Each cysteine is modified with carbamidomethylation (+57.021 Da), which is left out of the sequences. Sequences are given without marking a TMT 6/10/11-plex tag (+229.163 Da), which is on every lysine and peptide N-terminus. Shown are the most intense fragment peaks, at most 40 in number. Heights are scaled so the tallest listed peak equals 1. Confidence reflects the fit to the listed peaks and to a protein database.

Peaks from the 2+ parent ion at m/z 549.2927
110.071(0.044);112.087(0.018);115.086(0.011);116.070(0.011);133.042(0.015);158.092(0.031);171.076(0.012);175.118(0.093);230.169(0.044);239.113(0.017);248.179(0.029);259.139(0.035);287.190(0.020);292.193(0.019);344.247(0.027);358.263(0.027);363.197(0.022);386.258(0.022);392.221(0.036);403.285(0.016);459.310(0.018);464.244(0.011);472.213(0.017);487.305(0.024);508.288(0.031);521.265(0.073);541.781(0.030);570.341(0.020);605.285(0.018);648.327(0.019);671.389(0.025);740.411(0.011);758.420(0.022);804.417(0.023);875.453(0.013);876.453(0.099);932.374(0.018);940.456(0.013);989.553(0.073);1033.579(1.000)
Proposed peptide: GVTM[+15.9949]TSTR
Reliability: confident, 99%
Modified residues: oxidation on M4
Chemical formula: C41[13C]4H81N12[15N]O16S
Precursor mass error: -3.7 ppm
Share of listed intensity explained: 21%
Backbone bonds with an ion: 6 of 7
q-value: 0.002
Source protein: Mitochondrial dicarboxylate carrier (NEMVEDRAFT_v1g189804, A7SH35)
Order not shown by the fragments: S6-T7
Assigned peaks:
112.087 imm(R-NH3)
158.092 y1-NH3
175.118 y1
230.169 intact tag
259.139 y2-NH3
287.190 b1
358.263 a2
363.197 y3
386.258 b2
459.310 a3
464.244 y4
487.305 b3
570.341 b4-CH4SO
648.327 y6-CH4SO
671.389 b5-CH4SO
758.420 b6-CH4SO

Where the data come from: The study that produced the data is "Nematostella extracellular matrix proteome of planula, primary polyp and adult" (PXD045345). The biological source of the sample is Nematostella vectensis. The sample: material: decellularized mesoglea (extracellular matrix). The protease used was trypsin. Acquisition instrument: Q Exactive.